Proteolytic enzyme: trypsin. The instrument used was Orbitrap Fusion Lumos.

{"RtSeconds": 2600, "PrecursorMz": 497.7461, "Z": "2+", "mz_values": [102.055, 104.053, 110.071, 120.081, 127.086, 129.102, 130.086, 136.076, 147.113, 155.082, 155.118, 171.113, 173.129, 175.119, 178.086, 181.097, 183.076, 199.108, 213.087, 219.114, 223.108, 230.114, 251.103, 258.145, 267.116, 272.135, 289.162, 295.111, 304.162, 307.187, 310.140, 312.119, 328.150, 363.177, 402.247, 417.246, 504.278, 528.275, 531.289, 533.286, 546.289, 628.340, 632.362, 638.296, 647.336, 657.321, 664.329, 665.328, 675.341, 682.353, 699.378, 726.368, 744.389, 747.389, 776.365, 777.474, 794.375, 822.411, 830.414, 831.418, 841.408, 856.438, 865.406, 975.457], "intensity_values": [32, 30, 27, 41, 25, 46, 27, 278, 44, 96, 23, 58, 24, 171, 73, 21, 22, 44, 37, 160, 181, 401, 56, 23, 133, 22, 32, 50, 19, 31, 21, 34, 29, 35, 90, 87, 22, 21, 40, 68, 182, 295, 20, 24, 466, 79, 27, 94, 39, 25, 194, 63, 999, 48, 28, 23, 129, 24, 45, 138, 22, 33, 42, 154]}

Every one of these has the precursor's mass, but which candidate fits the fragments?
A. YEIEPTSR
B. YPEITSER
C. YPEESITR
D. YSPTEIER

D = YSPTEIER. The b and y ion matches total 2 for A, 3 for B, 2 for C and 8 for D.

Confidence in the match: high, 99%
Peak identities:
- 102.055: Imm-E
- 136.076: Imm-Y
- 171.113: int(PT-28)
- 175.119: y1
- 181.097: int(PT-18)
- 199.108: int(PT)
- 223.108: a2
- 251.103: b2
- 304.162: y2
- 310.140: int(PTE-18)
- 328.150: int(PTE)
- 417.246: y3
- 528.275: y4-18
- 546.289: y4
- 647.336: y5
- 744.389: y6
- 831.418: y7